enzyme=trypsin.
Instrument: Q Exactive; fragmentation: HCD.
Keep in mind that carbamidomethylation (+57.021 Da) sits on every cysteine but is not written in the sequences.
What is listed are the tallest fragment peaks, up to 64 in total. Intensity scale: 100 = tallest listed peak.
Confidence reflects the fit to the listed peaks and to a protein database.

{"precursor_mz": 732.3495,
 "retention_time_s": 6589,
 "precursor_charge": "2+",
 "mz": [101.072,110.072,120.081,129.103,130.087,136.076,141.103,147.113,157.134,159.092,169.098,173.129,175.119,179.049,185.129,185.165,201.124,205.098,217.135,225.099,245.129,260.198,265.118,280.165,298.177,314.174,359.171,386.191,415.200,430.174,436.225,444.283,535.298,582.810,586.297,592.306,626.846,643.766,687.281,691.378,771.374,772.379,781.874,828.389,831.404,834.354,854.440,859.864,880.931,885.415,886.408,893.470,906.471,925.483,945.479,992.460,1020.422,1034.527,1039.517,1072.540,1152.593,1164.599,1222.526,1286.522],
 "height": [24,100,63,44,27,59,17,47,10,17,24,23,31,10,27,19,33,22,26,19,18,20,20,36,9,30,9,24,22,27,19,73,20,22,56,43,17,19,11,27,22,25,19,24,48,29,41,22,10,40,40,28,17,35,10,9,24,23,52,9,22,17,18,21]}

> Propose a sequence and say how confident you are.
YEHQEFWPSLK
How sure: confident

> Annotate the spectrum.
101.07 [Q immonium]; 110.07 [H immonium]; 120.08 [F immonium]; 129.10 [y1-H2O]; 130.09 [y1-NH3]; 136.08 [Y immonium]; 147.11 [y1]; 159.09 [W immonium]; 260.20 [y2]; 265.12 [a2]; 280.17 [int. PSL-H2O]; 298.18 [int. PSL]; 430.17 [b3]; 444.28 [y4]; 586.30 [y9^2]; 687.28 [b5]; 834.35 [b6]; 906.47 [y7]; 1020.42 [b7]; 1034.53 [y8]

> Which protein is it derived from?
Histone deacetylase 10 (HDAC10, A0A8V0XBW3, Gallus gallus), residues 199 to 209.

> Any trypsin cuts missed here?
It has none.